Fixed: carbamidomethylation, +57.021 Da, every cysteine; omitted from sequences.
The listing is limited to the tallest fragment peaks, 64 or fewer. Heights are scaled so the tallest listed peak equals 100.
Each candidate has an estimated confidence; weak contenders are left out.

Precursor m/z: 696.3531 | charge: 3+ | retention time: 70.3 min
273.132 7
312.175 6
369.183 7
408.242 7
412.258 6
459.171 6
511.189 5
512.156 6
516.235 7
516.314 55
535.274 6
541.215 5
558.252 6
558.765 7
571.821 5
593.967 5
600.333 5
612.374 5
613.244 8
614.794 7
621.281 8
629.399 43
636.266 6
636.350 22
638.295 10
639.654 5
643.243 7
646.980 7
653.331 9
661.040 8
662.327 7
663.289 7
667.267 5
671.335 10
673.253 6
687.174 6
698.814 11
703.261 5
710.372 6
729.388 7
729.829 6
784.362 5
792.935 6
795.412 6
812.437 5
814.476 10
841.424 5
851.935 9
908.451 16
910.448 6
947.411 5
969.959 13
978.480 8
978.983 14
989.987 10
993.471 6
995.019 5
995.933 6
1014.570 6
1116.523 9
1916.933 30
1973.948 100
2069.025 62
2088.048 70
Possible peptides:
#1 IGTDENWEKAENAIINAAK, probability 99%
Modified residues: none; Chemical formula: C90H143N25O32; Theoretical neutral mass: 2086.0331 Da; Precursor error: +2.1 ppm; Share of listed intensity explained: 46%; Bond coverage: 11 of 18; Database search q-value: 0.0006; Observed mass: 2086.037 Da; Cleavage: one end was not made by the enzyme
Interpreted peaks:
y(18)+: 1973.948
y(5)+: 516.314
y(6)+: 629.399
y(17)+: 1916.933
y(12)++: 636.350
y(16)++: 908.451
y(18)-NH3++: 978.983
y(8)+: 814.476
b(6)-NH3+: 613.244
y(18)-H2O++: 978.480
b(4)-H2O+: 369.183
b(5)+: 516.235
y(13)++: 729.388
y(10)+: 1014.570
b(13)++: 729.829
internal NAII: 412.258
y(6)-NH3+: 612.374
y(11)++: 571.821
y(17)+++: 639.654

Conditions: The analysed material came from Flavobacterium johnsoniae. Experimental condition: medium: CYE medium. Digest: trypsin. Analysis was carried out on timsTOF Pro.